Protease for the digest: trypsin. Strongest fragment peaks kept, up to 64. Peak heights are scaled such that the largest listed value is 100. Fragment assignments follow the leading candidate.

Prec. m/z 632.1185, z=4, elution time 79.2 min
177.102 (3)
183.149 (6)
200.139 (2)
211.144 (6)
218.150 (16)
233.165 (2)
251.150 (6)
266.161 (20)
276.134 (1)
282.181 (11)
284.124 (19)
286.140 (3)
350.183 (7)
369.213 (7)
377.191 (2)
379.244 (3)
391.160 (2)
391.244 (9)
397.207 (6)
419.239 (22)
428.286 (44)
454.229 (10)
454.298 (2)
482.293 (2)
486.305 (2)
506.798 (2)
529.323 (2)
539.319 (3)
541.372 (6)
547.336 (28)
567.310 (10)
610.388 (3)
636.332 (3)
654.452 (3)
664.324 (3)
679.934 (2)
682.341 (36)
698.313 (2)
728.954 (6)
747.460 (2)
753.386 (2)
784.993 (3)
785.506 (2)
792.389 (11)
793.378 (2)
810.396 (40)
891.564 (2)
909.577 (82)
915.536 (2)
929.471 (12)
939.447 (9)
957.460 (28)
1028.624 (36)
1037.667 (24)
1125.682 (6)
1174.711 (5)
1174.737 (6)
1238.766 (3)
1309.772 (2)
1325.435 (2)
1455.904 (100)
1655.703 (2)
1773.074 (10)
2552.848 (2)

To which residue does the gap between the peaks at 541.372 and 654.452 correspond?
The gap comes to 113.080. The residue that fits is leucine or isoleucine (L/I), residue mass 113.084.

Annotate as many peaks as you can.
218.150 -> y2 +AK, 428.286 -> y4 +PI, 541.372 -> y5 +L, 654.452 -> y6 +L, 909.577 -> y9 +PSA, 1037.667 -> y10 +K, 1174.737 -> y11 +H, 679.934 -> y13^2 +AL, 1455.904 -> y14 +P, 784.993 -> y15^2 +I, 1773.074 -> y17 +GF, 284.124 -> b3 +PAD, 397.207 -> b4 +L, 454.229 -> b5 +G, 567.310 -> b6 +L, 682.341 -> b7 +D, 753.386 -> b8 +A, 810.396 -> b9 +G, 957.460 -> b10 +F, 200.139 -> y2-H2O, 891.564 -> y9-H2O, 664.324 -> b7-H2O, 792.389 -> b9-H2O, 939.447 -> b10-H2O, 369.213 -> a4, 539.319 -> a6, 929.471 -> a10, 183.149 -> internal IP-CO, 211.144 -> internal IP, 251.150 -> internal LH, 266.161 -> internal HK, 276.134 -> internal AGF, 282.181 -> internal IPA, 286.140 -> internal DLG, 379.244 -> internal LHK, 391.160 -> internal DAGF, 419.239 -> internal PALH, 547.336 -> internal PALHK

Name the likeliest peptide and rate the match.
- PADLGLDAGFIPALHKPSALLPIAK (confidence 0.99)

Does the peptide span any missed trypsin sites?
No.

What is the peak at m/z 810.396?
The peak at m/z 810.396 belongs to b9, i.e. the first 9 residues (PADLGLDAG), charge 1+.

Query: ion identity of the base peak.
Peak m/z 1455.904 -> y14: the last 14 residues (PALHKPSALLPIAK), charge 1+.